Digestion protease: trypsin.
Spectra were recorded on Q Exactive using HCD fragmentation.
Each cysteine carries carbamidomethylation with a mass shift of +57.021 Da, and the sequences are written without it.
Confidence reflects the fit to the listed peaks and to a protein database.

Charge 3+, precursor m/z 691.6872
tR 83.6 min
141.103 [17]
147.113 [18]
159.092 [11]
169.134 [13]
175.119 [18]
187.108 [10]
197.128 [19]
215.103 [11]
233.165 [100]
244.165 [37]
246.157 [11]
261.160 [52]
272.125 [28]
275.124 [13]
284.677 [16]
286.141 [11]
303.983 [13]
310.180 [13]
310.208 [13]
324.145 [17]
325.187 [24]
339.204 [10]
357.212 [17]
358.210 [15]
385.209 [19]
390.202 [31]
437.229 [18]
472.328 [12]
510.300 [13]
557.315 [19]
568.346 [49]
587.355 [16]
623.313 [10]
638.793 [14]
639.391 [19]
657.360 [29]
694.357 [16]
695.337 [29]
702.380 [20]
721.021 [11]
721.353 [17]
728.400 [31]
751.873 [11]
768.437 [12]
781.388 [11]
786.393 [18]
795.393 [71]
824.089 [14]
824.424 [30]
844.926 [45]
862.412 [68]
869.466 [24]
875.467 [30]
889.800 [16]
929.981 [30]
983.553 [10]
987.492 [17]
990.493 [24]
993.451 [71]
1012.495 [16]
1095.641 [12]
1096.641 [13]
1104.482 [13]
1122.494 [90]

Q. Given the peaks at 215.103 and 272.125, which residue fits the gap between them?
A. Observed difference: 57.022. Matching residue: glycine (G). Residue mass: 57.021.

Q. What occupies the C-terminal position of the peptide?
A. R, that is, arginine.

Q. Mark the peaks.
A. y(1)+ 175.12, y(4)+ 557.32, y(11)++ 638.79, y(12)++ 695.34, y(13)++ 751.87, y(14)++ 795.39, y(15)++ 844.93, y(17)++ 929.98, y(18)++ 987.49, b(2)+ 215.10, b(3)+ 272.13, b(4)+ 385.21, y(14)-H2O++ 786.39, a(2)+ 187.11, a(4)+ 357.21, int(DGL) 286.14

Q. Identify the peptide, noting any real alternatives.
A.
  VDGLVSLLTTSEDADEPRR (very strong)
Probable second peptide in the scan: FLEMCDDLLAR (2+), giving y(2)+ 246.16, b(2)+ 261.16, b(3)+ 390.20, y(5)+ 587.36, y(6)+ 702.38, y(7)+ 862.41, y(8)+ 993.45, y(9)+ 1122.49